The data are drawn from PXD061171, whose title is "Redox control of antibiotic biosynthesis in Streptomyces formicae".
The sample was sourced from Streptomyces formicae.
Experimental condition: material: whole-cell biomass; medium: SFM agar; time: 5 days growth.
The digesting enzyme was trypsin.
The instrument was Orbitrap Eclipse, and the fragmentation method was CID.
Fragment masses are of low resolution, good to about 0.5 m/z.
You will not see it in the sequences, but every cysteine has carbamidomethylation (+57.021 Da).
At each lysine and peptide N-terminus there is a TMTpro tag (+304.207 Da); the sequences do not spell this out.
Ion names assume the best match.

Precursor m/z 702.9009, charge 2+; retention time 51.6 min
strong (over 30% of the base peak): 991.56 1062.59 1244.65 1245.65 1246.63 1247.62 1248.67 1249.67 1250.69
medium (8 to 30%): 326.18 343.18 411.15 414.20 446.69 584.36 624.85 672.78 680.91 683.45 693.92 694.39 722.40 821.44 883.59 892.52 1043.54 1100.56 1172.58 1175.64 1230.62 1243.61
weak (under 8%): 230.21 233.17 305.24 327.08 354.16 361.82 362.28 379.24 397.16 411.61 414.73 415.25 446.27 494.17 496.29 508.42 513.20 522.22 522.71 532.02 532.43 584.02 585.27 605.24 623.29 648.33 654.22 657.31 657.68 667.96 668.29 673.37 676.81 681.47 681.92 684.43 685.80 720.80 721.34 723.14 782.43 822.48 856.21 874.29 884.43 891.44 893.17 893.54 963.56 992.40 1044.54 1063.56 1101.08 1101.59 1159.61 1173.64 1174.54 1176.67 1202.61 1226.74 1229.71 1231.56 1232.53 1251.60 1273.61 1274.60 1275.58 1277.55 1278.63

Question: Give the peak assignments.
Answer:
| m/z | ion |
|---|---|
| 343.18 | y3 +PAR |
| 414.20 | y4 +A |
| 584.36 | y6 +AV |
| 683.45 | y7 +V |
| 782.43 | y8 +V |
| 883.59 | y9 +T |
| 1043.54 | y10 +C |
| 362.28 | b1 +G |
| 522.22 | b2 +C |
| 623.29 | b3 +T |
| 722.40 | b4 +V |
| 821.44 | b5 +V |
| 892.52 | b6 +A |
| 991.56 | b7 +V |
| 1062.59 | b8 +A |
| 1159.61 | b9 +P |
| 1230.62 | b10 +A |
| 326.18 | y3-NH3 |
| 397.16 | y4-NH3 |
| 496.29 | y5-NH3 |
| 605.24 | b3-H2O |
| 963.56 | a7 |
| 693.92 | precursor-H2O++ |
| 585.27 | y6 13C |
| 684.43 | y7 13C |
| 822.48 | b5 13C |
| 884.43 | y9 13C |
| 992.40 | b7 13C |
| 1063.56 | b8 13C |
| 1231.56 | b10 13C |

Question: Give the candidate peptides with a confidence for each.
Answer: GCTVVAVAPAR, probability 99%